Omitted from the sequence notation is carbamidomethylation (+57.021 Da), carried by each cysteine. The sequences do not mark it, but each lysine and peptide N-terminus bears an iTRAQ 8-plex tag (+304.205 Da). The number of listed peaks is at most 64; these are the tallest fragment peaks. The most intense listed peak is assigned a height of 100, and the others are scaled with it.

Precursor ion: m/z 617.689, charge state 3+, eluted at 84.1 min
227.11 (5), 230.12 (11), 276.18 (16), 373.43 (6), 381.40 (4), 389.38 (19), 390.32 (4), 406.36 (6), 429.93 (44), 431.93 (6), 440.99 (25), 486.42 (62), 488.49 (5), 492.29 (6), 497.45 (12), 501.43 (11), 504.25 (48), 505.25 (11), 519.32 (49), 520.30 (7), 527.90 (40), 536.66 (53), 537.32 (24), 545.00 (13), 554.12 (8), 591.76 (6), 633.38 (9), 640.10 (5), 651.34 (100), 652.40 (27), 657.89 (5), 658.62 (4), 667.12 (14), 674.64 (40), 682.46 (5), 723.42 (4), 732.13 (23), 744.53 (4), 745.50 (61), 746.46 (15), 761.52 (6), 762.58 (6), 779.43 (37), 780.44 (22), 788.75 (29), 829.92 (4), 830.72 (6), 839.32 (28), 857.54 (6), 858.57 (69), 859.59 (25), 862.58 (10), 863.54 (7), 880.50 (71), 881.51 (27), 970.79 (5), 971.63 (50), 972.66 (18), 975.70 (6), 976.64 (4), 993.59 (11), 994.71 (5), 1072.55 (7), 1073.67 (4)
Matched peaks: 276.18 -> y2, 389.38 -> y3, 406.36 -> b1, 429.93 -> b5(2+), 440.99 -> y7(2+), 486.42 -> b6(2+), 497.45 -> y8(2+), 501.43 -> b2-H2O, 504.25 -> y4, 505.25 -> y4 13C, 519.32 -> b2, 520.30 -> b2 13C, 527.90 -> b7-H2O(2+), 536.66 -> b7(2+), 545.00 -> y9-H2O(2+), 554.12 -> y9(2+), 633.38 -> y5-H2O, 651.34 -> y5, 652.40 -> y5 13C, 657.89 -> y11-H2O(2+), 667.12 -> y11(2+), 674.64 -> b9(2+), 732.13 -> b10(2+), 745.50 -> b4, 746.46 -> b4 13C, 779.43 -> y6, 780.44 -> y6 13C, 788.75 -> b11(2+), 839.32 -> b12(2+), 858.57 -> b5, 859.59 -> b5 13C, 880.50 -> y7, 881.51 -> y7 13C, 971.63 -> b6, 972.66 -> b6 13C, 993.59 -> y8, 994.71 -> y8 13C, 1072.55 -> b7, 1073.67 -> b7 13C
Top candidate: TLPELITQFDLTR (very strong)
Backbone bonds with an ion: 11 of 12
Measured neutral mass: 1850.045 Da

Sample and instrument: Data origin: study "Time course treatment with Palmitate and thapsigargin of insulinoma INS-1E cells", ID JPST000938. In terms of species, the sample is from Rattus rattus. Recorded for this sample: material: INS-1E insulinoma cells; strain: INS-1E. Peptides were produced with trypsin as the protease. Recorded with CID fragmentation (instrument: LTQ Orbitrap Velos). MS2 resolution: low (0.5 m/z tolerance).